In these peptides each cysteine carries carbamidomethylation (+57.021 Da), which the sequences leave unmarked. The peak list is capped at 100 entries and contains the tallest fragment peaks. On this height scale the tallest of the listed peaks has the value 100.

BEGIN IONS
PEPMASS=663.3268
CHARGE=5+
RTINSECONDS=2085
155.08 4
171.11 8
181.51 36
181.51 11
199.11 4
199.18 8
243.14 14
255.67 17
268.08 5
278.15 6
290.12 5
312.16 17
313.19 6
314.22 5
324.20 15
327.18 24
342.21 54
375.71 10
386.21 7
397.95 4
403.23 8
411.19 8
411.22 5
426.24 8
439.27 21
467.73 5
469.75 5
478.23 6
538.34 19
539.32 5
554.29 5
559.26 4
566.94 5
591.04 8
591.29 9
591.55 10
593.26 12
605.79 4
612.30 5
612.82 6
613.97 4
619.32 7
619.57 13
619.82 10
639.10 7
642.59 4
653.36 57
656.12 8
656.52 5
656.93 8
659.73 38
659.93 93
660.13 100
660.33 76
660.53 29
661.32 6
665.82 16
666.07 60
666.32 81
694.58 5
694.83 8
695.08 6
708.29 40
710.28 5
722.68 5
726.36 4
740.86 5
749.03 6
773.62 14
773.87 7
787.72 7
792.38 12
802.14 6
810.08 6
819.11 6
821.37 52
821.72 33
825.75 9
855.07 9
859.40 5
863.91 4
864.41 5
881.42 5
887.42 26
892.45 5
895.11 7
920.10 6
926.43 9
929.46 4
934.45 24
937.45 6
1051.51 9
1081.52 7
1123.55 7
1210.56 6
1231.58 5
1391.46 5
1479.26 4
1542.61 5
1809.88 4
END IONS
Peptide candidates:
- GGKVPVDPTSMAAPHATKEVEEFLLDDEAMK	99%
Mods: none
Precursor error: -2.3 ppm
Bond coverage: 17 of 30
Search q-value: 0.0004
Protein match: DJ-1/PfpI domain-containing protein (CHLRE_01g004900v5, A0A2K3E4Y8)
Location: 48-78
Protein's organism: Chlamydomonas reinhardtii
Observed mass: 3311.598 Da
Assigned peaks:
171.11 internal PT-CO
199.11 internal PT
243.14 b3
278.15 y2
290.12 internal SMA
312.16 internal PVD
314.22 a4
324.20 b4-H2O
327.18 b7++
342.21 b4
375.71 b8++
411.19 y7++
411.22 internal VPVD
426.24 b9++
439.27 b5
467.73 y8++
469.75 b10++
478.23 y4
538.34 b6
559.26 internal PTSMAA
593.26 y5
605.79 y10++
653.36 b7
659.73 p-H2O^5
659.93 p-NH3^5
660.13 p-NH3^5 M+1
660.33 p-NH3^5 M+2
660.53 p-NH3^5 M+3
708.29 y6
792.38 y21+++
821.37 y7
855.07 y23+++
887.42 y24+++
929.46 b19-NH3++
934.45 y8
1051.51 y18++
1081.52 y9
1123.55 b12-NH3
1210.56 y10
1231.58 y22++

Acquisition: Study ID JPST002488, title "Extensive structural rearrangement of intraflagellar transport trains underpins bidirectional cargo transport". Source species: Chlamydomonas reinhardtii. Sample conditions: strain: CC-4422 (dhc1b-3, mt+); genotype: dhc1b-3 temperature-sensitive dynein-2 heavy chain mutant; material: cilia; treatment: 34 °C for 10 hours, in situ DSSO cross-linking; medium: Tris-acetate-phosphate (TAP); extract: DSSO cross-linked peptides, size exclusion chromatography fraction; fraction: SEC A4. The peptides result from digestion with trypsin. The peptides were measured on Orbitrap Eclipse.